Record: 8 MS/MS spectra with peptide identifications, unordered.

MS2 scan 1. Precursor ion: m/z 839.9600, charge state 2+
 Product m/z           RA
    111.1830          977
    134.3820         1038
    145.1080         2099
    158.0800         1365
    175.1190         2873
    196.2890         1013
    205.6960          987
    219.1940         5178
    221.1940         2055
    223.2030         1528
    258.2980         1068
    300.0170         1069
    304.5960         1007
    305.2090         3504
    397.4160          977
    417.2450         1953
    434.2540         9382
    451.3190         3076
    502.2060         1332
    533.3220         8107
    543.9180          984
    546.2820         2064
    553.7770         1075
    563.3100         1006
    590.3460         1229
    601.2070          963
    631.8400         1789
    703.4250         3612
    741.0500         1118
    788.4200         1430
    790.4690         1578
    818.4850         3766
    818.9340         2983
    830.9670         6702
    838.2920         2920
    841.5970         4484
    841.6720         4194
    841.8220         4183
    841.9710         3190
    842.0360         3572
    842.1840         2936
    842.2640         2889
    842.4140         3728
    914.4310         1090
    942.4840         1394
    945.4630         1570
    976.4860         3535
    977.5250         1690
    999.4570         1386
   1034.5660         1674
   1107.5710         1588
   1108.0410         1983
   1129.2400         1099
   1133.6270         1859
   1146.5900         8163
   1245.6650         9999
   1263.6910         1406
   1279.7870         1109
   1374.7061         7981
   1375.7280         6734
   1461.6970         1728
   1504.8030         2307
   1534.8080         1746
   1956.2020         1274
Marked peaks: 175.12 -> y1 +R, 417.25 -> y3 +LE, 546.28 -> y4 +E, 788.42 -> y6 +LE, 976.49 -> y8 +ST, 1146.59 -> y10 +GI, 1245.67 -> y11 +V, 434.25 -> b1 +[iTRAQ8plex]-E, 533.32 -> b2 +V, 590.35 -> b3 +G, 703.43 -> b4 +I, 790.47 -> b5 +S, 1133.63 -> b8 +TLE, 1504.80 -> b11 +ELE, 830.97 -> parent-H2O 2+, 305.21 -> tag ion
Sequence: [iTRAQ8plex]-EVGISTLEELER - very strong
Modifications: an iTRAQ 8-plex tag on the N-terminus
Elemental formula: C65[13C]7H123N18[15N]O26
Monoisotopic mass: 1677.9092 Da
Error: -2.2 ppm
Backbone bonds with an ion: 9 of 11
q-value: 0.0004

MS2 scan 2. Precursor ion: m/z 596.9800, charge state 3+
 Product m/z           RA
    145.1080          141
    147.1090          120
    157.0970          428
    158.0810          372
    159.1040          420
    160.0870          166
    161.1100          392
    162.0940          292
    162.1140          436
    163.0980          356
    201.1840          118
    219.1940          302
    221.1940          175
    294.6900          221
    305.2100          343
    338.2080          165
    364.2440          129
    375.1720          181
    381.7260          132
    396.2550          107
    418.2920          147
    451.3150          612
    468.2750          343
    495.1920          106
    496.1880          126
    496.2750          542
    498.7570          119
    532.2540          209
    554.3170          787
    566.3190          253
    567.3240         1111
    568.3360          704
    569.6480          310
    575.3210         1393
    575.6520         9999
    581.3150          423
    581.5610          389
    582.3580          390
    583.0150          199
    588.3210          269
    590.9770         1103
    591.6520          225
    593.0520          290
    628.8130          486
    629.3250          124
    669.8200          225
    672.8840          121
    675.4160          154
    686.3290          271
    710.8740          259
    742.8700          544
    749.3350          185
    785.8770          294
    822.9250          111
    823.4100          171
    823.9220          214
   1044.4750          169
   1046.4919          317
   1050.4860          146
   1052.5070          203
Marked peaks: 451.32 -> y1 +K[iTRAQ8plex], 294.69 -> y2 2+ +H, 675.42 -> y3 +S, 338.21 -> y3 2+, 381.73 -> y4 2+ +S, 498.76 -> y6 2+ +SM[Oxidation], 628.81 -> y8 2+ +LM[Oxidation], 686.33 -> y9 2+ +D, 418.29 -> b1 +[iTRAQ8plex]-I, 669.82 -> b9 2+, 575.65 -> parent-CH4SO 3+, 590.98 -> parent-H2O 3+, 305.21 -> tag ion
Sequence: [iTRAQ8plex]-IDLM[Oxidation]SM[Oxidation]SSHK[iTRAQ8plex] - strong
Modifications: an iTRAQ 8-plex tag on the N-terminus, oxidation on M4, oxidation on M6 and an iTRAQ 8-plex tag on K10
Elemental formula: C61[13C]14H129N19[15N]2O24S2
Monoisotopic mass: 1787.9371 Da
Error: -10.6 ppm
Backbone bonds with an ion: 7 of 9
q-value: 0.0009

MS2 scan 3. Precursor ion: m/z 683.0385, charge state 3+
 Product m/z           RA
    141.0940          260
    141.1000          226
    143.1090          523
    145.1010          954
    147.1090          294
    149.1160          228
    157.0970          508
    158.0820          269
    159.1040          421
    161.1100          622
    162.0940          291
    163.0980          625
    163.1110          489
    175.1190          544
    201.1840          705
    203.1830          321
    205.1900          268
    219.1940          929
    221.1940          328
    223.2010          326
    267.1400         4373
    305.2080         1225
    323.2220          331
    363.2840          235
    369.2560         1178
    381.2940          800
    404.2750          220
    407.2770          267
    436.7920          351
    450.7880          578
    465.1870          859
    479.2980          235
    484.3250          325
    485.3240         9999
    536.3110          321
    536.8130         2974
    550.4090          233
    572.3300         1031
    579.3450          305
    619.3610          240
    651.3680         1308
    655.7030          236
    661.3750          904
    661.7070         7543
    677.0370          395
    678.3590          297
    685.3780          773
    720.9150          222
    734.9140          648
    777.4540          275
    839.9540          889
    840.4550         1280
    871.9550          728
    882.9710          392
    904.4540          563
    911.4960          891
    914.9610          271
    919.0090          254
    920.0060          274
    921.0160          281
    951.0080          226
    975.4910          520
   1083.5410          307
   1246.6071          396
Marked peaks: 175.12 -> y1 +R, 678.36 -> y6, 904.45 -> y8 +PE, 975.49 -> y9 +A, 369.26 -> b1 2+ +[iTRAQ8plex]-K[iTRAQ8plex], 450.79 -> b2 2+ +Y, 479.30 -> b3 2+ +G, 536.81 -> b4 2+ +D, 572.33 -> b5 2+ +A, 685.38 -> b7 2+ +PE, 734.91 -> b8 2+ +V, 840.46 -> y8-CH4SO, 1083.54 -> y11-CH4SO, 1246.61 -> y12-CH4SO, 661.71 -> parent-CH4SO 3+, 677.04 -> parent-H2O 3+
Sequence: [iTRAQ8plex]-K[iTRAQ8plex]YGDAPEVIM[Oxidation]SGR - very strong
Modifications: an iTRAQ 8-plex tag on the N-terminus, an iTRAQ 8-plex tag on K1 and oxidation on M10
Elemental formula: C75[13C]14H147N23[15N]2O27S
Monoisotopic mass: 2046.1029 Da
Error: -4.5 ppm
Backbone bonds with an ion: 8 of 12
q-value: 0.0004

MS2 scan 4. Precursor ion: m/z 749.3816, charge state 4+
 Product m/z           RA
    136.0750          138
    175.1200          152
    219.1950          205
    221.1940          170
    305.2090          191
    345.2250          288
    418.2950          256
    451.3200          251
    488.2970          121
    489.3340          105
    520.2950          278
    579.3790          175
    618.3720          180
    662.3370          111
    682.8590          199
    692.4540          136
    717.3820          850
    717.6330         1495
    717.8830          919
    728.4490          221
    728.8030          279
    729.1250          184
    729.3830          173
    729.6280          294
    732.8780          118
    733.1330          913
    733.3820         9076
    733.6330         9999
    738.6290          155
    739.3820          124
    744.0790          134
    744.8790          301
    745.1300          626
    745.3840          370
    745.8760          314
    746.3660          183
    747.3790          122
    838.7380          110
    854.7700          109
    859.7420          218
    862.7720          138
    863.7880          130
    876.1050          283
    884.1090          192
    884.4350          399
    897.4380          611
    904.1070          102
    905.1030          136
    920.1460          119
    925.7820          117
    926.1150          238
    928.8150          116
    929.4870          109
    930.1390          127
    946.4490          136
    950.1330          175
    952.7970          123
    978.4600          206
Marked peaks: 175.12 -> y1 +R, 345.23 -> y3 +VA, 520.30 -> y6 2+ +M[Oxidation]K[iTRAQ8plex]D, 859.74 -> y19 3+, 418.30 -> b1 +[iTRAQ8plex]-L, 489.33 -> b2 +A, 618.37 -> b3 +E, 682.86 -> b9 2+, 747.38 -> b10 2+ +E, 978.46 -> b14 2+, 884.11 -> b17 3+ +M[Oxidation]K[iTRAQ8plex]D, 488.30 -> y6-CH4SO 2+, 929.49 -> b6-NH3, 733.38 -> parent-CH4SO 4+, 744.88 -> parent-H2O 4+, 745.13 -> parent-NH3 4+, 733.63 -> parent-CH4SO 4+ isotope, 745.38 -> parent-NH3 4+ isotope
Sequence: [iTRAQ8plex]-LAEQAERFDEM[Oxidation]VTDM[Oxidation]K[iTRAQ8plex]DVAR - strong
Modifications: an iTRAQ 8-plex tag on the N-terminus, oxidation on M11, oxidation on M15 and an iTRAQ 8-plex tag on K16
Elemental formula: C112[13C]14H208N34[15N]2O43S2
Monoisotopic mass: 2993.5048 Da
Error: -2.5 ppm
Backbone bonds with an ion: 8 of 19
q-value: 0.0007

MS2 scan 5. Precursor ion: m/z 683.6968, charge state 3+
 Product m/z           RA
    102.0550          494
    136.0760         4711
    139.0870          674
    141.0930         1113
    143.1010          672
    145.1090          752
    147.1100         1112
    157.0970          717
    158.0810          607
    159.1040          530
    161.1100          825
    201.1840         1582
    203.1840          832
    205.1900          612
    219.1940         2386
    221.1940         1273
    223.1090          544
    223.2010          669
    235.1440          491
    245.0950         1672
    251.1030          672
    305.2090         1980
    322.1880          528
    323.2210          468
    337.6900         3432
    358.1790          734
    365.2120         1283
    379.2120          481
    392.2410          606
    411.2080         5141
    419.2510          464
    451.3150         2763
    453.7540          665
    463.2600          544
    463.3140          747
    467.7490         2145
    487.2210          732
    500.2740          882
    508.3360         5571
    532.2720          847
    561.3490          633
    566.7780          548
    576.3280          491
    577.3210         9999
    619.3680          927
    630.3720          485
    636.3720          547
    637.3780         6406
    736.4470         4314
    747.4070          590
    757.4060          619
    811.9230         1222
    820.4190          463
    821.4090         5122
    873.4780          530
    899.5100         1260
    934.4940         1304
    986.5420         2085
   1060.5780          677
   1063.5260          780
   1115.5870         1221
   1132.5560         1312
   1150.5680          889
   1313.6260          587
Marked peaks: 451.32 -> y1 +K[iTRAQ8plex], 508.34 -> y2 +G, 637.38 -> y3 +E, 736.45 -> y4 +V, 899.51 -> y5 +Y, 986.54 -> y6 +S, 1115.59 -> y7 +E, 392.24 -> b1 +[iTRAQ8plex]-S, 577.32 -> b3 +AN, 821.41 -> b5 +PM[Oxidation], 934.49 -> b6 +I, 1063.53 -> b7 +E, 1150.57 -> b8 +S, 1313.63 -> b9 +Y, 619.37 -> y3-H2O, 820.42 -> y12-H2O 2+, 757.41 -> b5-CH4SO, 1132.56 -> b8-H2O, 245.10 -> int(PM[Oxidation]), 251.10 -> int(SY), 358.18 -> int(PM[Oxidation]I), 487.22 -> int(PM[Oxidation]IE), 102.06 -> imm E, 136.08 -> imm Y, 305.21 -> tag ion
Sequence: [iTRAQ8plex]-SANPM[Oxidation]IESYVEGK[iTRAQ8plex] - very strong
Modifications: an iTRAQ 8-plex tag on the N-terminus, oxidation on M5 and an iTRAQ 8-plex tag on K13
Elemental formula: C75[13C]14H145N21[15N]2O29S
Monoisotopic mass: 2048.0710 Da
Error: -1.2 ppm
Backbone bonds with an ion: 10 of 12
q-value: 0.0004

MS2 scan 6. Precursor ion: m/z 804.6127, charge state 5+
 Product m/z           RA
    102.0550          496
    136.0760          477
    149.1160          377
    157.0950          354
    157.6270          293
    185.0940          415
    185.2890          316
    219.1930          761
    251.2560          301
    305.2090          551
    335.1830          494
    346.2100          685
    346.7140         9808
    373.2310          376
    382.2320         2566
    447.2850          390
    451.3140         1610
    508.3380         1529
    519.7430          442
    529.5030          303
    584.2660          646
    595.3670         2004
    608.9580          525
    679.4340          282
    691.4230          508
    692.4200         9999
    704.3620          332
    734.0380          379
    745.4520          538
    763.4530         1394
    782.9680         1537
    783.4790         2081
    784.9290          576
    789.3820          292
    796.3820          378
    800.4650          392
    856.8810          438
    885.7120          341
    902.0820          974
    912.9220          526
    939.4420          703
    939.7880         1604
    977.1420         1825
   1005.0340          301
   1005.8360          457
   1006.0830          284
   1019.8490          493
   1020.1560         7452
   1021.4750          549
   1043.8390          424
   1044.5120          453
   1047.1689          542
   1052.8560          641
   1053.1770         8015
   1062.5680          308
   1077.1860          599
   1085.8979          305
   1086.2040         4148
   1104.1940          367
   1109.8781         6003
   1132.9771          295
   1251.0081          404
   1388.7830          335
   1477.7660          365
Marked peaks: 451.31 -> y1 +K[iTRAQ8plex], 508.34 -> y2 +G, 595.37 -> y3 +S, 692.42 -> y4 +P, 346.71 -> y4 2+, 763.45 -> y5 +A, 382.23 -> y5 2+, 447.29 -> b2 +[iTRAQ8plex]-AA, 745.45 -> b6, 939.44 -> b23 3+, 977.14 -> b24 3+ +I, 1020.16 -> b25 3+ +E, 1053.18 -> b26 3+ +V, 1086.20 -> b27 3+ +V, 1109.88 -> b28 3+ +A, 373.23 -> y5-H2O 2+, 102.06 -> imm E, 136.08 -> imm Y, 305.21 -> tag ion
Sequence: [iTRAQ8plex]-AALGAGYDSEAQYDRDDSVREEIIEVVAPSGK[iTRAQ8plex] - strong
Modifications: an iTRAQ 8-plex tag on the N-terminus and an iTRAQ 8-plex tag on K32
Elemental formula: C159[13C]14H276N46[15N]2O61
Monoisotopic mass: 4018.0381 Da
Error: -2.7 ppm
Backbone bonds with an ion: 11 of 31
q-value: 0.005

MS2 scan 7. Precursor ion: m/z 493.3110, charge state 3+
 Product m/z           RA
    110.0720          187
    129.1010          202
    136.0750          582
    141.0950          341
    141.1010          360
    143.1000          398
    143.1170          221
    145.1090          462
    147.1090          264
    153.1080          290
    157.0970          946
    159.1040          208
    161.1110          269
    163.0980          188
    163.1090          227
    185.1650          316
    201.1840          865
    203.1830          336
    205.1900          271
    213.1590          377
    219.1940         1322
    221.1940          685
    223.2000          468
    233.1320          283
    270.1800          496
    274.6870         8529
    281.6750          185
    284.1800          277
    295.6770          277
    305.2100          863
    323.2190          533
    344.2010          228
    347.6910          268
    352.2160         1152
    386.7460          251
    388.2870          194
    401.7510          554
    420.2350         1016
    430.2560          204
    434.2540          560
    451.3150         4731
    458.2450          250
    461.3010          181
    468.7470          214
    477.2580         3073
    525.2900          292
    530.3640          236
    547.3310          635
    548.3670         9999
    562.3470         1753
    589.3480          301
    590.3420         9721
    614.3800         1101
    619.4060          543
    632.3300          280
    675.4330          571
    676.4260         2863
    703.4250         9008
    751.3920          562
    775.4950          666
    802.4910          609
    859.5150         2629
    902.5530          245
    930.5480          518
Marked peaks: 451.32 -> y1 +K[iTRAQ8plex], 548.37 -> y2 +P, 274.69 -> y2 2+, 619.41 -> y3 +A, 676.43 -> y4 +G, 775.50 -> y5 +V, 420.24 -> b1 +[iTRAQ8plex]-D, 477.26 -> b2 +G, 590.34 -> b3 +I, 703.43 -> b4 +L, 802.49 -> b5 +V, 859.52 -> b6 +G, 930.55 -> b7 +A, 562.35 -> a3, 675.43 -> a4, 902.55 -> a7, 129.10 -> int(VG-CO), 157.10 -> int(VG), 185.17 -> int(LV-CO), 213.16 -> int(LV), 270.18 -> int(LVG), 305.21 -> tag ion
Sequence: [iTRAQ8plex]-DGILVGAPK[iTRAQ8plex] - very strong
Modifications: an iTRAQ 8-plex tag on the N-terminus and an iTRAQ 8-plex tag on K9
Elemental formula: C53[13C]14H116N16[15N]2O18
Monoisotopic mass: 1476.9125 Da
Error: -0.9 ppm
Backbone bonds with an ion: 8 of 8
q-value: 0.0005

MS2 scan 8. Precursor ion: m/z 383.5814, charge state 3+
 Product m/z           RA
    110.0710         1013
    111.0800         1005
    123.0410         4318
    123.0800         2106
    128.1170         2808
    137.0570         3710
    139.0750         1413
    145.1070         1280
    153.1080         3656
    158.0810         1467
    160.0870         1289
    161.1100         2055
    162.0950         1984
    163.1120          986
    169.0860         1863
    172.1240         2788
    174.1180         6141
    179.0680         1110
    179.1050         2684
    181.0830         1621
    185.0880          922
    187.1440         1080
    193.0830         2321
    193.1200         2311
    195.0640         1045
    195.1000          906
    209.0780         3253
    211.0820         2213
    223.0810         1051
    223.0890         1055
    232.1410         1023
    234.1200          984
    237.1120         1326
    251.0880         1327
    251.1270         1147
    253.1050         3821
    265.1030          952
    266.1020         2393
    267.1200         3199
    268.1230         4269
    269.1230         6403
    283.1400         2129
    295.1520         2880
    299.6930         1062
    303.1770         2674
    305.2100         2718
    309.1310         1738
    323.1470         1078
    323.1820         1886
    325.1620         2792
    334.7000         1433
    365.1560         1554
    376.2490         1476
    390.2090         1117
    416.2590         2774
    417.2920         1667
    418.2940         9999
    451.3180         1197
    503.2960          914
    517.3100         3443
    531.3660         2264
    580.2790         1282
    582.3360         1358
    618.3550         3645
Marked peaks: 232.14 -> y2 +GR, 303.18 -> y3 +A, 416.26 -> y4 +L, 517.31 -> y5 +T, 618.36 -> y6 +T, 418.29 -> b1 +[iTRAQ8plex]-I, 305.21 -> tag ion
Sequence: [iTRAQ8plex]-IITTLAGR - very strong
Modifications: an iTRAQ 8-plex tag on the N-terminus
Elemental formula: C44[13C]7H93N14[15N]O14
Monoisotopic mass: 1147.7232 Da
Error: -0.7 ppm
Backbone bonds with an ion: 6 of 7
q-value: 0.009

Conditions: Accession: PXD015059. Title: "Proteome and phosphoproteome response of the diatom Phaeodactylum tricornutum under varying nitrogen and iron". Taxonomy: Phaeodactylum tricornutum. Proteolytic enzyme: trypsin. Instrument used: LTQ Orbitrap Velos.